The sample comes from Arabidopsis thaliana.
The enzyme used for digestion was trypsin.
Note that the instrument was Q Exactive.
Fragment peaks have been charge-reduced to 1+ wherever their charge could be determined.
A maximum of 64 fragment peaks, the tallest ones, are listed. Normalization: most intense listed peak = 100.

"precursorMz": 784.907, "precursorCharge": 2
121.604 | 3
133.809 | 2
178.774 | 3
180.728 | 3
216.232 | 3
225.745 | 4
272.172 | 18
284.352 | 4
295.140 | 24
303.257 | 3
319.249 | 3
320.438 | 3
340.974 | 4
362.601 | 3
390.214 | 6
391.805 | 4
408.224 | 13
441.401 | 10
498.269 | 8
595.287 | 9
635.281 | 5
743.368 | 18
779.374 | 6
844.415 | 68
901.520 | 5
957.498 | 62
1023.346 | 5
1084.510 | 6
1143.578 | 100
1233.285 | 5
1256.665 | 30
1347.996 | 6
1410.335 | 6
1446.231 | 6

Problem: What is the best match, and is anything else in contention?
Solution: NPTLWLTSSAPEPR
Confidence: confident, 99%

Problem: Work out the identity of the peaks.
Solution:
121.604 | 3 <unassigned>
133.809 | 2 <unassigned>
178.774 | 3 <unassigned>
180.728 | 3 <unassigned>
216.232 | 3 <unassigned>
225.745 | 4 <unassigned>
272.172 | 18 <y2>
284.352 | 4 <unassigned>
295.140 | 24 <b3-H2O>
303.257 | 3 <unassigned>
319.249 | 3 <unassigned>
320.438 | 3 <unassigned>
340.974 | 4 <unassigned>
362.601 | 3 <unassigned>
390.214 | 6 <unassigned>
391.805 | 4 <unassigned>
408.224 | 13 <b4-H2O>
441.401 | 10 <unassigned>
498.269 | 8 <y4>
595.287 | 9 <b5-NH3>
635.281 | 5 <unassigned>
743.368 | 18 <y7>
779.374 | 6 <unassigned>
844.415 | 68 <y8>
901.520 | 5 <unassigned>
957.498 | 62 <y9>
1023.346 | 5 <unassigned>
1084.510 | 6 <unassigned>
1143.578 | 100 <y10>
1233.285 | 5 <unassigned>
1256.665 | 30 <y11>
1347.996 | 6 <unassigned>
1410.335 | 6 <unassigned>
1446.231 | 6 <unassigned>

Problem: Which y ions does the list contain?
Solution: y2, y4, y7, y8, y9, y10 and y11.

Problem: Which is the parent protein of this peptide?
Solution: Hyperosmolality-gated Ca2+ permeable channel 1.8 (OSCA1.8, Q9FVQ5), residues 343 to 356 (shared; other genes: 1).